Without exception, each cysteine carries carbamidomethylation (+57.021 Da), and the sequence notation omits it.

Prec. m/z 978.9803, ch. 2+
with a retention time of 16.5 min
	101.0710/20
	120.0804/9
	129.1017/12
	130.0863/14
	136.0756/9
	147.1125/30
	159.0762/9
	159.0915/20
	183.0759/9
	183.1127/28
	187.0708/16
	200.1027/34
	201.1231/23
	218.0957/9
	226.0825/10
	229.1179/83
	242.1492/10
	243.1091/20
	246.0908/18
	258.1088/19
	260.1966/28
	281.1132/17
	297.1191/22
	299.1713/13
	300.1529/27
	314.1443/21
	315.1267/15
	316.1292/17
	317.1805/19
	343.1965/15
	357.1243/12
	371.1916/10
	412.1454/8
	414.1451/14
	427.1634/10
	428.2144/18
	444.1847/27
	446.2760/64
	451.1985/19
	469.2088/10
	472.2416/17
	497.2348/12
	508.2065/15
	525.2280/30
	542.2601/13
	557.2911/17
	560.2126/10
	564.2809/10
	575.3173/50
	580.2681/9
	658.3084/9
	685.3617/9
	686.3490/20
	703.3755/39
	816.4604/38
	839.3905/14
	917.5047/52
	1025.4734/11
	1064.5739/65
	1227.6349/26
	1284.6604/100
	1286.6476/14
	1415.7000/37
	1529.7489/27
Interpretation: LDAQNMGYFTLQEWLK, 99%
Calculated mass: 1955.9451 Da; Matched intensity: 79%; Backbone bonds with an ion: 14 of 15; Residues whose order the peaks leave open: L1-D2
Fragment assignments: [(1284.6604, "y10"), (229.1179, "b2"), (1064.5739, "y8"), (446.2760, "y3"), (917.5047, "y7"), (575.3173, "y4"), (703.3755, "y5"), (816.4604, "y6"), (1415.7000, "y11"), (200.1027, "AQ internal"), (525.2280, "b5-NH3"), (147.1125, "y1"), (260.1966, "y2"), (300.1529, "b3"), (1529.7489, "y12"), (444.1847, "QEW internal"), (1227.6349, "y9"), (201.1231, "a2"), (314.1443, "AQN internal"), (243.1091, "QN internal"), (686.3490, "y5-NH3"), (101.0710, "immonium Q"), (159.0915, "immonium W"), (258.1088, "QE internal"), (428.2144, "b4"), (246.0908, "NM internal"), (316.1292, "EW internal"), (472.2416, "TLQE internal"), (187.0708, "DA internal"), (343.1965, "TLQ internal"), (315.1267, "DAQ internal"), (130.0863, "y1-NH3"), (542.2601, "b5"), (129.1017, "y1-H2O"), (371.1916, "LQE internal"), (242.1492, "LQ internal"), (469.2088, "GYFT internal"), (120.0804, "immonium F"), (136.0756, "immonium Y"), (159.0762, "DA-CO internal"), (685.3617, "y5-H2O"), (218.0957, "NM-CO internal")]

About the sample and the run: Enzyme used for proteolysis: trypsin. The mass spectrometer was Orbitrap Fusion Lumos.